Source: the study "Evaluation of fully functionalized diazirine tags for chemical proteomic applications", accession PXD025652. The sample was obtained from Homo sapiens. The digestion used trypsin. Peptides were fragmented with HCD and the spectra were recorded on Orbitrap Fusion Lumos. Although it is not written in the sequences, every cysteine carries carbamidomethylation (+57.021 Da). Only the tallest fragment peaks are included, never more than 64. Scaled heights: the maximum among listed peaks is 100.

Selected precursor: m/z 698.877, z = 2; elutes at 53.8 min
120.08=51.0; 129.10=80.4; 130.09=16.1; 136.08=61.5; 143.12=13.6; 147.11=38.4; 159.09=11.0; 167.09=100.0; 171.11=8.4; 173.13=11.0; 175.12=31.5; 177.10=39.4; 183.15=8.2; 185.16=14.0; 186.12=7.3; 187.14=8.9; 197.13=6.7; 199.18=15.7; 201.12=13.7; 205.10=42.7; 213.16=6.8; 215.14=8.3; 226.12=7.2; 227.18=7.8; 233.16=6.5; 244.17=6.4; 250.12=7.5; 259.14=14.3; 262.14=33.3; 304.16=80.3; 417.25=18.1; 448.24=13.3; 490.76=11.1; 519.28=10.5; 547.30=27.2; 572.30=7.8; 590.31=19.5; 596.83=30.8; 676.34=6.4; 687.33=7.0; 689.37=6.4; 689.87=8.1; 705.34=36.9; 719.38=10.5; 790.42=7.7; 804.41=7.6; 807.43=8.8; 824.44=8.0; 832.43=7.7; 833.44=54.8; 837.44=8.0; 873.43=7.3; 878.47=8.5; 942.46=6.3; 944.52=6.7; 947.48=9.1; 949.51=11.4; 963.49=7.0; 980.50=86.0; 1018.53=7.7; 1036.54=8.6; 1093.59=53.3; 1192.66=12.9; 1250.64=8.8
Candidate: GFVLFKDAASVDK - secure, 99%
Mods: none; Monoisotopic mass: 1395.7398 Da; Explained intensity: 65%; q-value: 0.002; Taxon: Homo sapiens; Residues whose order the peaks leave open: G1-F2
Peak labels:
| m/z | ion |
|---|---|
| 120.08 | imm. F |
| 129.10 | y1-H2O |
| 130.09 | y1-NH3 |
| 147.11 | y1 |
| 177.10 | a2 |
| 185.16 | int(VL-CO) |
| 205.10 | b2 |
| 213.16 | int(VL) |
| 262.14 | y2 |
| 304.16 | b3 |
| 417.25 | b4 |
| 448.24 | y4 |
| 490.76 | y9++ |
| 519.28 | y5 |
| 547.30 | y10++ |
| 572.30 | y6-H2O |
| 590.31 | y6 |
| 596.83 | y11++ |
| 687.33 | y7-H2O |
| 689.87 | precursor-H2O++ |
| 705.34 | y7 |
| 790.42 | b7-NH3 |
| 833.44 | y8 |
| 878.47 | b8 |
| 949.51 | b9 |
| 980.50 | y9 |
| 1018.53 | b10-H2O |
| 1036.54 | b10 |
| 1093.59 | y10 |
| 1192.66 | y11 |
| 1250.64 | b12 |